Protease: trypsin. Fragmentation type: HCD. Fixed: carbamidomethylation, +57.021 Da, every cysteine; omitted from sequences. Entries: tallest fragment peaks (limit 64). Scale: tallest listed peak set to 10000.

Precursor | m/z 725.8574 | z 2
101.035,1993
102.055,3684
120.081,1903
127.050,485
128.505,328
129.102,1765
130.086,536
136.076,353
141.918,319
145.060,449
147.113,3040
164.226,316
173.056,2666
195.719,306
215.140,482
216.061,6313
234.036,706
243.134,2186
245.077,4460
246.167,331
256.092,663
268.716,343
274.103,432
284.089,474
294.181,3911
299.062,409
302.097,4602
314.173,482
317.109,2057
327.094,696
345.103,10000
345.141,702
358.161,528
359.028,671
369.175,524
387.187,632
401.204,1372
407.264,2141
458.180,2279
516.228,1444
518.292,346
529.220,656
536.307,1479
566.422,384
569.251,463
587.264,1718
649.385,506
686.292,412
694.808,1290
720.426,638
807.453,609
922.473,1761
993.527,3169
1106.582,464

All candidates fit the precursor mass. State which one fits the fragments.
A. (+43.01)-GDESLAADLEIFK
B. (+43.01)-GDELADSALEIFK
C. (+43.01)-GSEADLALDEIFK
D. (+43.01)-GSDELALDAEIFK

(+43.01)-GDELADSALEIFK, labeled B.

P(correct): 99%
Assignments: 345.103 (b3), 216.061 (b2), 245.077 (internal-DE), 294.181 (y2), 102.055 (immonium E), 993.527 (y9), 147.113 (y1), 458.180 (b4), 243.134 (internal-EL), 407.264 (y3), 317.109 (a3), 101.035 (b1), 120.081 (immonium F), 129.102 (y1-H2O), 922.473 (y8), 536.307 (y4), 401.204 (internal-SALE), 345.141 (internal-ADSA), 327.094 (b3-H2O), 256.092 (internal-ADS-H2O), 529.220 (b5), 720.426 (y6), 387.187 (internal-LADS), 807.453 (y7), 130.086 (y1-NH3), 358.161 (internal-DEL), 649.385 (y5), 215.140 (internal-EL-CO), 274.103 (internal-ADS), 518.292 (y4-H2O)